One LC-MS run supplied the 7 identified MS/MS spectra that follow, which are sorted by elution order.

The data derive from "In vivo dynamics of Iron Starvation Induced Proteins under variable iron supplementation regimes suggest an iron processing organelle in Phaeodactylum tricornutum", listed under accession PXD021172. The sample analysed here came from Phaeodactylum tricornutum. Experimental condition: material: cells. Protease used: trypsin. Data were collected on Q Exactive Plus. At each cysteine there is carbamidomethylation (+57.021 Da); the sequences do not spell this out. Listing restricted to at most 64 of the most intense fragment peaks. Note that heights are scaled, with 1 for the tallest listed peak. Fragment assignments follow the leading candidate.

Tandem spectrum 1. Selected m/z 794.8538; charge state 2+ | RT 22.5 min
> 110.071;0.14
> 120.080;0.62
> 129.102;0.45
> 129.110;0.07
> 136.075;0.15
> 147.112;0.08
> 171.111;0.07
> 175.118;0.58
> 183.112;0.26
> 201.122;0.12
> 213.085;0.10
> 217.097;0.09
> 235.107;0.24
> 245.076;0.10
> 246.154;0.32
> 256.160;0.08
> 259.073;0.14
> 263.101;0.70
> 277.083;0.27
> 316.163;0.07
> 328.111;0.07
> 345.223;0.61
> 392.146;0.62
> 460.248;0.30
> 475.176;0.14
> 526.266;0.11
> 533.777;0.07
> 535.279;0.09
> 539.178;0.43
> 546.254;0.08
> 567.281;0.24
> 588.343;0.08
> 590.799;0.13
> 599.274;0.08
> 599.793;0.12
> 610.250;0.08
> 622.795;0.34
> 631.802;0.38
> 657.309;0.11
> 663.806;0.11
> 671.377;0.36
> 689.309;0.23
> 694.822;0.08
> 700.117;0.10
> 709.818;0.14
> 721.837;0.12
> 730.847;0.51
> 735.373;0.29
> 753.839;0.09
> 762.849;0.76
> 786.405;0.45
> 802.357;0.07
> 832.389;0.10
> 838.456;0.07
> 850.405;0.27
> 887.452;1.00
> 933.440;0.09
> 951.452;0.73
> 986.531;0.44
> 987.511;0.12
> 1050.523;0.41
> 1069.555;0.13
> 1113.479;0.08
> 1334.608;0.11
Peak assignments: y1+ (175.118), y2+ (246.154), y3+ (345.223), y4+ (460.248), y5+ (588.343), y6+ (735.373), y7+ (850.405), y8+ (951.452), y9+ (1050.523), y10++ (599.274), y11++ (663.806), b2+ (263.101), b3+ (392.146), b4+ (539.178), y6-CH4SO+ (671.377), y7-CH4SO+ (786.405), y7-H2O+ (832.389), y8-CH4SO+ (887.452), y8-H2O+ (933.440), y10-CH4SO++ (567.281), y11-CH4SO++ (631.802), a2+ (235.107), parent-CH4SO++ (762.849), int. VA (171.111), int. VT-H2O (183.112), int. VT (201.122), int. DE (245.076), int. EM(ox)-H2O (259.073), int. EM(ox) (277.083), imm(F) (120.080)
Likeliest peptide: FDEM(ox)VTDM(ox)KDVAR
Confidence: 99%
Formula: C65H105N17O25S2 | Monoisotopic mass: 1587.6909 Da | Intensity explained: 69% | Species: Phaeodactylum tricornutum | Precursor neutral mass: 1587.693 Da

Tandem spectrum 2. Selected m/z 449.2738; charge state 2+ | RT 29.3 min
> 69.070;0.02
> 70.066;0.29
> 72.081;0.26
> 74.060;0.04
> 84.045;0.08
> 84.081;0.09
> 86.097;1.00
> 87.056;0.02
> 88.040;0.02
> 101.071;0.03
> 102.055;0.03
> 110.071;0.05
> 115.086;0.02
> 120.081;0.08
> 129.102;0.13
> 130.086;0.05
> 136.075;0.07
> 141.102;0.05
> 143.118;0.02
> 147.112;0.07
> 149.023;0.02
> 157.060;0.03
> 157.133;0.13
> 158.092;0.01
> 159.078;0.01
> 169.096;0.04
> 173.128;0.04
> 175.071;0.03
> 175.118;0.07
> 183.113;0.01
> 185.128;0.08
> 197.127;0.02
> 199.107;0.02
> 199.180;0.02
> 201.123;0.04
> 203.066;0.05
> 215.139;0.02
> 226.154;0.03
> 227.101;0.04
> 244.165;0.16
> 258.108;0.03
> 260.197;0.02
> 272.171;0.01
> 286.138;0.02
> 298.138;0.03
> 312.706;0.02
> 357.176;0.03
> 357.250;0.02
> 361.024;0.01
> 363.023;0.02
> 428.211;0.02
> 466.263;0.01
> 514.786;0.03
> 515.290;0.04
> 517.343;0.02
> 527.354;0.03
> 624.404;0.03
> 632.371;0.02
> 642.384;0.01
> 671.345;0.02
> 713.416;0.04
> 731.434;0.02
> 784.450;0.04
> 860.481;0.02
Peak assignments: y1+ (147.112), y2+ (244.165), y3+ (357.250), y6+ (642.384), y7+ (713.416), y8+ (784.450), b2+ (185.128), y1-H2O+ (129.102), y1-NH3+ (130.086), y2-H2O+ (226.154), a2+ (157.133), int. AGE (258.108), int. GEV (286.138), int. AGEV (357.176), imm(P) (70.066), imm(V) (72.081), imm(E-H2O) (84.045), imm(K-NH3) (84.081), imm(L/I) (86.097), imm(E) (102.055)
Likeliest peptide: IAAGEVLPK
Confidence: 99%
Formula: C41H72N10O12 | Monoisotopic mass: 896.5331 Da | Intensity explained: 67% | Species: Phaeodactylum tricornutum | Precursor neutral mass: 896.533 Da

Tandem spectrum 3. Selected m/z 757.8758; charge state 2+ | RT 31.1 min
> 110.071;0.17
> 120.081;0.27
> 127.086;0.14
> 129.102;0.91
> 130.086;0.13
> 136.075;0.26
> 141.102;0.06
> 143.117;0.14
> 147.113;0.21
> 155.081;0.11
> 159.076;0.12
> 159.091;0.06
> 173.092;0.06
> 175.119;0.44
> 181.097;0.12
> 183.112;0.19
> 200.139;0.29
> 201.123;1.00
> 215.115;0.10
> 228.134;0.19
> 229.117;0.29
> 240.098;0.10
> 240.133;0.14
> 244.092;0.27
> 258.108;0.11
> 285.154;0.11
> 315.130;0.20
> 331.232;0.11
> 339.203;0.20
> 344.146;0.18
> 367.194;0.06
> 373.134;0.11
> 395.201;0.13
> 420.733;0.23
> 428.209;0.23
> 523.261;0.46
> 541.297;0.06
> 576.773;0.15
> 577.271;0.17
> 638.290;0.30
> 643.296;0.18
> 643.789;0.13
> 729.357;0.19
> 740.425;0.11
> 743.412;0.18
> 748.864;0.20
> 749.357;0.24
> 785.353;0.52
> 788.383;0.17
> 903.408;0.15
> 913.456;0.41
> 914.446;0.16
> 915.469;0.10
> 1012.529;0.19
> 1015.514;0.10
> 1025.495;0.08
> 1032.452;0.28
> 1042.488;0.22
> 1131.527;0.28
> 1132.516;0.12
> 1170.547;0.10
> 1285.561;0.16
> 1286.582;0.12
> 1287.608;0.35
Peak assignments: y1+ (175.119), y7+ (788.383), y8+ (903.408), y9+ (1032.452), y10+ (1131.527), y12+ (1287.608), b2+ (228.134), b3+ (285.154), y6-NH3+ (643.296), b4-NH3+ (367.194), a2+ (200.139), parent-H2O++ (748.864), parent-NH3++ (749.357), int. VED (344.146), int. EDQ (373.134)
Likeliest peptide: QVGVVEDQGDEIAR
Confidence: 99%
Formula: C62H103N19O25 | Monoisotopic mass: 1513.7372 Da | Intensity explained: 24% | Species: Phaeodactylum tricornutum | Precursor neutral mass: 1513.737 Da

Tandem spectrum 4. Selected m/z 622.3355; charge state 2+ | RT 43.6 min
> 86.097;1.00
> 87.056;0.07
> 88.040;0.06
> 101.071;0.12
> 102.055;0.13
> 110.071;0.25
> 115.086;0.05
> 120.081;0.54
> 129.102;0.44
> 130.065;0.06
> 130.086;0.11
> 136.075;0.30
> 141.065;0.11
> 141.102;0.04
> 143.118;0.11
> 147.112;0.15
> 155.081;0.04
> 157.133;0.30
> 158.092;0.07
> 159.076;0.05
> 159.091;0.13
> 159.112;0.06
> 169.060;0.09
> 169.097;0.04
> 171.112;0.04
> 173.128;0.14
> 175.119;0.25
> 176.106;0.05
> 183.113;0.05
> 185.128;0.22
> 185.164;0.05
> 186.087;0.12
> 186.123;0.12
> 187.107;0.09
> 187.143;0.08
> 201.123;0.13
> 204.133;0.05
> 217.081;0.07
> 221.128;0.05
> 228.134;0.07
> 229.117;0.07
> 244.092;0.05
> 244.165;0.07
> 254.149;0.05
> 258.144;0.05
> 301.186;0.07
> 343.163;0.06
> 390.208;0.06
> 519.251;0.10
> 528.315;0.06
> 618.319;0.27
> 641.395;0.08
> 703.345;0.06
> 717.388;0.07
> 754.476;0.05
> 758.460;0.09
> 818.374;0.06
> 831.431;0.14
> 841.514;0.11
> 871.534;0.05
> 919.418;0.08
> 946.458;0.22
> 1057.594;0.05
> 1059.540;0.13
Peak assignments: y1+ (175.119), y3+ (390.208), y4+ (519.251), y5+ (618.319), y6+ (717.388), y7+ (831.431), y8+ (946.458), y9+ (1059.540), b2+ (185.128), y1-NH3+ (158.092), a2+ (157.133), int. LDN (343.163), imm(L/I) (86.097), imm(N) (87.056), imm(D) (88.040), imm(Q) (101.071), imm(E) (102.055)
Likeliest peptide: ALLDNVVEQSR
Confidence: 99%
Formula: C52H90N16O19 | Monoisotopic mass: 1242.6568 Da | Intensity explained: 41% | Species: Phaeodactylum tricornutum | Precursor neutral mass: 1242.656 Da

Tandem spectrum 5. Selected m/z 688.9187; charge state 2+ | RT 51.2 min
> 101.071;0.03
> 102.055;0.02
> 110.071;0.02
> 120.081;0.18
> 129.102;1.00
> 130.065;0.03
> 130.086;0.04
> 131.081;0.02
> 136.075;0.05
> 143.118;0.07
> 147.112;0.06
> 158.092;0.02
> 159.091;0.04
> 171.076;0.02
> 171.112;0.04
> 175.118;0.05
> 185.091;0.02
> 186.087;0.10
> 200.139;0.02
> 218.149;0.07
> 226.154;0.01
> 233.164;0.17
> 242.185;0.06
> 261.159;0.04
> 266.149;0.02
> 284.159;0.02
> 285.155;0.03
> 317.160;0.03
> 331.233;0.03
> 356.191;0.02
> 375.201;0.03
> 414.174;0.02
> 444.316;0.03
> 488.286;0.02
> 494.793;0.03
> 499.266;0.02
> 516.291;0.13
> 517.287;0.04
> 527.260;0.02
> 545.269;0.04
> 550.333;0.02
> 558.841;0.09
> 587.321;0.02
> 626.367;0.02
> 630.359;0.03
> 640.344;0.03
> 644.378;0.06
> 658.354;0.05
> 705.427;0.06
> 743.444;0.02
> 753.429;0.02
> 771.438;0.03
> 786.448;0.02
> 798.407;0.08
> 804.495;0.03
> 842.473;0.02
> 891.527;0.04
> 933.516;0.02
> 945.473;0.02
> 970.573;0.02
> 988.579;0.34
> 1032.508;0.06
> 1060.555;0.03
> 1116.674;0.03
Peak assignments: y1+ (147.112), y2+ (218.149), y3+ (331.233), y4+ (444.316), y7+ (705.427), y8+ (804.495), y9+ (891.527), y10+ (988.579), y10++ (494.793), y11+ (1116.674), y11++ (558.841), b2+ (261.159), b8+ (786.448), b9+ (933.516), y1-H2O+ (129.102), y1-NH3+ (130.086), y2-H2O+ (200.139), y10-H2O+ (970.573), y11-NH3++ (550.333), a2+ (233.164), int. PSV-H2O (266.149), int. PSV (284.159), int. GGFL (375.201), int. PSVGGF (545.269), imm(F) (120.081)
Likeliest peptide: FLKPSVGGFLLAK
Confidence: 99%
Formula: C68H109N15O15 | Monoisotopic mass: 1375.8228 Da | Intensity explained: 63% | Species: Phaeodactylum tricornutum | Precursor neutral mass: 1375.823 Da

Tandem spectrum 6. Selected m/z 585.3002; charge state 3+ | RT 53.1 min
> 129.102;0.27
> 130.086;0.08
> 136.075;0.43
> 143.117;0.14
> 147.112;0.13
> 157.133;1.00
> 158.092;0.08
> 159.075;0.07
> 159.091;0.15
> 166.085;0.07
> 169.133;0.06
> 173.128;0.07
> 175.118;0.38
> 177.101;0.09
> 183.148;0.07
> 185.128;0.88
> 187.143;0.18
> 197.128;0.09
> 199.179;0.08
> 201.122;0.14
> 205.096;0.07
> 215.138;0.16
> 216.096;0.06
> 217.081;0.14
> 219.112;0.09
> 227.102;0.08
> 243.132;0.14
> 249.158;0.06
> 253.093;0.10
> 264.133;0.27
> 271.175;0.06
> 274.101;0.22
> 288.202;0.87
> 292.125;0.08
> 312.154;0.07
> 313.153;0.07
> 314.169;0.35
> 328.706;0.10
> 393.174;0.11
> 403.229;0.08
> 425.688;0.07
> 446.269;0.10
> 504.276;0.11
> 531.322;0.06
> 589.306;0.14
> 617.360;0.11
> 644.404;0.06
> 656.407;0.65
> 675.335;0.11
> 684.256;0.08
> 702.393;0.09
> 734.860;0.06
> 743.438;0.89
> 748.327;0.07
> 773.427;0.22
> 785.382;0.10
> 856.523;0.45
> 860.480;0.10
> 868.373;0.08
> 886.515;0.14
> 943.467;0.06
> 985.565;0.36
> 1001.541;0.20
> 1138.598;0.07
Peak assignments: y1+ (175.118), y2+ (288.202), y3+ (403.229), y4+ (589.306), y5+ (702.393), y6+ (773.427), y7+ (886.515), y8+ (1001.541), y9+ (1138.598), y13++ (734.860), y14++ (785.382), b2+ (185.128), b9+ (868.373), y1-NH3+ (158.092), y2-NH3+ (271.175), b9-H2O++ (425.688), a2+ (157.133), int. GSA (216.096), int. SAD (274.101), imm(W) (159.091)
Likeliest peptide: LATGSADHDIAIWDLR
Confidence: 99%
Formula: C77H120N22O25 | Monoisotopic mass: 1752.8795 Da | Intensity explained: 41% | Species: Phaeodactylum tricornutum | Precursor neutral mass: 1752.879 Da

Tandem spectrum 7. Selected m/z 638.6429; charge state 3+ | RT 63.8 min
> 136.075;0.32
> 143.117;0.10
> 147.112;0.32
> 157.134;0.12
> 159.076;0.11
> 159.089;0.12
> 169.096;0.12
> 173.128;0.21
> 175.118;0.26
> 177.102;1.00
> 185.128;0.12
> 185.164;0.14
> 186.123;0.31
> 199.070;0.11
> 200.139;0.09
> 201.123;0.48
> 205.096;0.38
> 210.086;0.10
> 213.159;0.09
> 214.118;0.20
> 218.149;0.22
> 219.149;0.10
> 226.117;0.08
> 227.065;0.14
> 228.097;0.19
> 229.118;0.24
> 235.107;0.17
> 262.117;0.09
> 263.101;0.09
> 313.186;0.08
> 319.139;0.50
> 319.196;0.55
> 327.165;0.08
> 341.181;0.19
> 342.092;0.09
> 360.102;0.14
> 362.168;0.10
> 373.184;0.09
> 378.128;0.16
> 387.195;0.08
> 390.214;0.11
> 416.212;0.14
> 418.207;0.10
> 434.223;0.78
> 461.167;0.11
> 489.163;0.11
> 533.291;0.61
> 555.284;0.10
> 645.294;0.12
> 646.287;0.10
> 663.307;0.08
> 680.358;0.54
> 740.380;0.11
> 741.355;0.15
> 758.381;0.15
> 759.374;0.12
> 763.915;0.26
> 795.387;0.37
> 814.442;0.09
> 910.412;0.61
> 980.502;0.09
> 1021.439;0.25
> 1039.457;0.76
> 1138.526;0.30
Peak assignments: y1+ (147.112), y2+ (218.149), y3+ (319.196), y4+ (434.223), y5+ (533.291), y6+ (680.358), y7+ (795.387), y8+ (910.412), y9+ (1039.457), y10+ (1138.526), b2+ (205.096), b3+ (319.139), b4+ (418.207), b7+ (663.307), y2-H2O+ (200.139), y2-NH3+ (201.123), y4-H2O+ (416.212), y9-H2O+ (1021.439), b7-H2O+ (645.294), b7-NH3+ (646.287), b8-H2O+ (758.381), a2+ (177.102), a4+ (390.214), int. GT (159.076), int. LV-CO (185.164), int. NV-CO (186.123), int. LV (213.159), int. NV (214.118), int. VE (229.118), int. DF-CO (235.107), int. FN (262.117), int. DF (263.101), int. EDD-H2O (342.092), int. EDD (360.102), int. DFV (362.168), int. DDF (378.128)
Likeliest peptide: GFNVGTSLVEDDFVDTAK
Confidence: 99%
Formula: C84H128N20O31 | Monoisotopic mass: 1912.9054 Da | Intensity explained: 74% | Species: Phaeodactylum tricornutum | Precursor neutral mass: 1912.907 Da